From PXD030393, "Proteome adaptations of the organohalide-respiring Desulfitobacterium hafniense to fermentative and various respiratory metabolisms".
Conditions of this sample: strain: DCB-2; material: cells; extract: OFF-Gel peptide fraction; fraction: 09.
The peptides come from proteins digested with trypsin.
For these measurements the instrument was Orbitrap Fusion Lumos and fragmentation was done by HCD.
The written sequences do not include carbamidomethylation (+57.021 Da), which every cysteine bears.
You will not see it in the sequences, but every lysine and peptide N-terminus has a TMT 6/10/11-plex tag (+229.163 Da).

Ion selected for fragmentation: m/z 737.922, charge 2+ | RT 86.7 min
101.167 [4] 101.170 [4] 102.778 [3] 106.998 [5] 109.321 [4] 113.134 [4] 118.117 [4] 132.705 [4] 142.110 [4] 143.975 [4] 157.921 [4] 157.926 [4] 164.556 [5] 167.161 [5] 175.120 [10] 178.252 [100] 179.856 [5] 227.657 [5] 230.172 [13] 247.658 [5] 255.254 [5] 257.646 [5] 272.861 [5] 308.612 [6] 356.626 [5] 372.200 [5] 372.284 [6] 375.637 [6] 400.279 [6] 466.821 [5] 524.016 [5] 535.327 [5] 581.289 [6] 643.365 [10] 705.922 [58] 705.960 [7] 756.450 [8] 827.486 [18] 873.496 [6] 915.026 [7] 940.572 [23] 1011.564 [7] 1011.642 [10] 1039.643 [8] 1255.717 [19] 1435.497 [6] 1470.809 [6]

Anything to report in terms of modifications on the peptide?
Yes. The peptide carries the following: oxidation on M10.

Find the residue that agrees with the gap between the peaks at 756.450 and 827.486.
The gap comes to 71.036. The residue that fits is alanine (A), residue mass 71.037.

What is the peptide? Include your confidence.
GLEGGIALVM[Oxidation]NR
Posterior probability: 99%

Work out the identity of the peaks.
y1 (175.120) | whole tag (230.172) | y3-CH4SO (372.200) | a2 (372.284) | b2 (400.279) | b5 (643.365) | p-CH4SO++ (705.922) | b6 (756.450) | b7 (827.486) | b8 (940.572) | y10-CH4SO (1011.564) | a9 (1011.642) | b9 (1039.643)

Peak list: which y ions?
y1.

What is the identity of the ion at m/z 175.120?
Assignment for m/z 175.120: y1, i.e. the last residue (R), charge 1+.